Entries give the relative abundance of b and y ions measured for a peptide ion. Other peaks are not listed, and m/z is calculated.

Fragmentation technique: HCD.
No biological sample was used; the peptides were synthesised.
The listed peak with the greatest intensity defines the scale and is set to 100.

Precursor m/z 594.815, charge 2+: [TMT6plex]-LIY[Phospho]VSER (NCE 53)
175.119 (90) y1,
304.162 (13) y2,
343.254 (100) b1,
391.194 (14) y3,
456.338 (84) b2,
490.262 (7) y4,
699.368 (27) b3,
846.376 (2) y6

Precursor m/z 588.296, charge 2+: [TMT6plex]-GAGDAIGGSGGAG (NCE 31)
147.076 (16) y2,
204.098 (6) y3,
261.119 (9) y4,
348.151 (4) y5,
405.173 (3) y6,
462.194 (12) y7,
530.277 (26) b4,
575.278 (2) y8,
601.314 (86) b5,
714.398 (100) b6,
771.420 (36) b7,
828.441 (28) b8,
915.473 (18) b9,
972.495 (9) b10,
1029.516 (15) b11

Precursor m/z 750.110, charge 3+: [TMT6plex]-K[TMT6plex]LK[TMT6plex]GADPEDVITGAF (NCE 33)
166.086 (20) y1,
237.123 (10) y2,
294.145 (2) y3,
395.193 (5) y4,
529.389 (3) b3++,
587.428 (2) b1,
593.418 (2) b5++,
650.931 (100) b6++,
763.979 (5) b8++,
821.493 (80) b9++,
871.027 (46) b10++,
927.569 (13) b11++,
978.093 (2) b12++,
1006.603 (4) b13++,
1042.122 (1) b14++,
1300.856 (1) b6

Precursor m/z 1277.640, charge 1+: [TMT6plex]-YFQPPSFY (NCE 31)
329.150 (4) y2,
393.234 (27) b1,
513.234 (11) y4,
540.302 (45) b2,
610.287 (81) y5,
668.361 (100) b3,
765.413 (7) b4,
949.498 (6) b6,
1096.567 (5) b7

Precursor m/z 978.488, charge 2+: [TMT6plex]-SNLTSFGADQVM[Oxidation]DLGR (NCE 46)
175.119 (62) y1,
232.140 (15) y2,
317.202 (39) b1,
345.224 (100) y3,
431.245 (71) b2,
460.251 (12) y4,
544.329 (35) b3,
645.377 (31) b4,
656.304 (1) y12++,
732.409 (25) b5,
879.477 (7) b6,
936.499 (13) b7,
1007.536 (4) b8,
1122.563 (12) b9,
1250.621 (2) b10

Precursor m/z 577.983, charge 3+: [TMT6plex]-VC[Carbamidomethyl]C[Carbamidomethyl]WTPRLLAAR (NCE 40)
175.119 (99) y1,
246.156 (6) y2,
317.193 (10) y3,
329.239 (100) b1,
398.761 (13) y7++,
449.285 (2) y8++,
489.269 (28) b2,
542.325 (4) y9++,
543.361 (24) y5,
595.294 (15) b7++,
622.340 (6) y10++,
649.300 (42) b3,
651.836 (7) b8++,
702.355 (15) y11++,
708.378 (15) b9++,
743.897 (14) b10++,
796.515 (4) y7,
835.379 (14) b4,
897.563 (5) y8,
936.427 (11) b5

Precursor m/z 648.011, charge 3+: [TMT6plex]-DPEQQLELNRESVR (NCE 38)
175.119 (65) y1,
274.187 (6) y2,
323.685 (4) y5++,
345.197 (100) b1,
361.219 (20) y3,
380.707 (2) y6++,
437.249 (24) y7++,
442.250 (14) b2,
490.262 (8) y4,
558.312 (2) y9++,
571.292 (31) b3,
686.371 (10) y11++,
699.351 (14) b4,
791.407 (8) b11++,
799.418 (65) y13++,
827.410 (10) b5,
834.923 (6) b12++,
884.457 (4) b13++,
940.494 (2) b6,
1069.536 (2) b7

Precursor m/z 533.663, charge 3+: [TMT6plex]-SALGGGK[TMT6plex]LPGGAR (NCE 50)
175.119 (100) y1,
229.130 (13) y5++,
246.156 (8) y2,
303.178 (12) y3,
317.202 (83) b1,
360.199 (11) y4,
388.239 (91) b2,
457.252 (81) y5,
501.323 (96) b3,
515.326 (40) b7++,
549.833 (3) y10++,
558.345 (28) b4,
570.336 (15) y6,
571.869 (8) b8++,
672.388 (23) b6,
984.615 (4) y8,
1098.658 (12) y10,
1211.742 (5) y11

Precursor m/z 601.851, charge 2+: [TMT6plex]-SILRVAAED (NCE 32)
263.087 (8) y2,
317.202 (7) b1,
334.124 (3) y3,
350.239 (13) b4++,
399.774 (5) b5++,
430.286 (9) b2,
435.292 (9) b6++,
470.811 (13) b7++,
535.332 (100) b8++,
543.370 (7) b3,
773.415 (5) y7,
886.499 (6) y8

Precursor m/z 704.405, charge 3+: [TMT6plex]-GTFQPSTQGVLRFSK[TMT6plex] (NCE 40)
287.192 (17) b1,
376.276 (29) y1,
383.742 (3) y4++,
388.239 (37) b2,
463.308 (29) y2,
489.819 (1) y6++,
518.329 (6) y7++,
535.308 (45) b3,
582.359 (4) y8++,
610.376 (43) y3,
632.882 (4) y9++,
663.366 (100) b4,
676.398 (4) y10++,
724.925 (50) y11++,
751.420 (7) b12++,
760.419 (4) b5,
766.477 (5) y4,
788.954 (12) y12++,
847.451 (14) b6,
868.470 (5) b14++,
879.561 (6) y5,
913.012 (7) y14++,
948.499 (9) b7,
1035.651 (8) y7,
1076.557 (6) b8,
1133.579 (12) b9,
1163.710 (5) y8,
1232.647 (6) b10,
1264.757 (5) y9,
1345.731 (2) b11,
1351.790 (5) y10,
1448.842 (44) y11,
1576.901 (3) y12

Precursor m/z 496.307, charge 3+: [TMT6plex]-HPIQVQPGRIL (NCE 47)
184.118 (6) b1++,
232.645 (2) b2++,
245.186 (2) y2,
278.184 (1) y5++,
289.187 (2) b3++,
353.216 (3) b4++,
367.229 (100) b1,
458.309 (6) y4,
464.282 (7) b2,
555.361 (24) y5,
577.366 (14) b3,
683.420 (4) y6,
705.424 (3) b4,
782.488 (3) y7

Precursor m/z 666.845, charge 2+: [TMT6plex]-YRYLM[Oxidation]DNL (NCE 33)
132.102 (2) y1,
246.145 (7) y2,
361.172 (2) y3,
393.234 (7) b1,
413.245 (9) b4++,
486.762 (7) b5++,
544.276 (100) b6++,
549.335 (5) b2,
601.297 (26) b7++,
712.398 (2) b3,
825.482 (3) b4,
1087.544 (2) b6

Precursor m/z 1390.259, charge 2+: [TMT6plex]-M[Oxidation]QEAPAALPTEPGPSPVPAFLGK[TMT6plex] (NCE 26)
376.276 (8) y1,
377.206 (2) b1,
433.297 (16) y2,
505.264 (3) b2,
546.381 (8) y3,
634.307 (17) b3,
693.450 (7) y4,
698.414 (3) y12++,
705.344 (45) b4,
802.397 (2) b5,
861.540 (55) y6,
861.985 (3) y15++,
873.434 (10) b6,
944.471 (29) b7,
1038.091 (13) y19++,
1057.555 (100) b8,
1202.160 (3) y22++,
1241.745 (7) y10,
1255.655 (6) b10,
1298.767 (3) y11,
1384.698 (48) b11,
1395.820 (58) y12,
1524.862 (4) y13,
1538.772 (3) b13,
1722.963 (25) y15,
1836.047 (4) y16,
1918.978 (3) b17